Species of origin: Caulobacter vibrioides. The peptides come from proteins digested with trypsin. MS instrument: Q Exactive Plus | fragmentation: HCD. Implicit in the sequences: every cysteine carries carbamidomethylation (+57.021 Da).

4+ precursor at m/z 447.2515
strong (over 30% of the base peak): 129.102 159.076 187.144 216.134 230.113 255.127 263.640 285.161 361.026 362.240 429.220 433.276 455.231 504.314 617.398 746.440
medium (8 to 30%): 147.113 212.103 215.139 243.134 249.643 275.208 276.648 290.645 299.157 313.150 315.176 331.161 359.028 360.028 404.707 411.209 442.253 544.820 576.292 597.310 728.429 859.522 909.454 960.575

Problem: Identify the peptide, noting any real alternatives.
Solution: TGRNPATGATIEIAASKK
How sure: confident, 99%

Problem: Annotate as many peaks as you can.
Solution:
129.102  y1-H2O
147.113  y1
159.076  b2
187.144  int TI-CO
212.103  int NP
215.139  int TI
216.134  int SK
230.113  int ATG
243.134  int IE
255.127  b5-NH3++
263.640  b5++
275.208  y2
290.645  b6-NH3++
299.157  b6++
315.176  b3
331.161  int TGAT
362.240  y3
404.707  b9-H2O++
411.209  b4-H2O
429.220  b4
433.276  y4
455.231  b10-H2O++
504.314  y5
544.820  y11++
576.292  b12-H2O++
597.310  b6
617.398  y6
728.429  y7-H2O
746.440  y7
859.522  y8
909.454  b10-H2O
960.575  y9

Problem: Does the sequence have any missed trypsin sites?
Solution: The enzyme failed to cut after R3 and K17, giving a count of 2.

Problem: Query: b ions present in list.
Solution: b2, b3, b4, b5 and b6.

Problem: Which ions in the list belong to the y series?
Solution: y1, y2, y3, y4, y5, y6, y7, y8, y9 and y11.

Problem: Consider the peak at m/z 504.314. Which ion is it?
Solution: Peak m/z 504.314 -> y5: the last 5 residues (AASKK), charge 1+.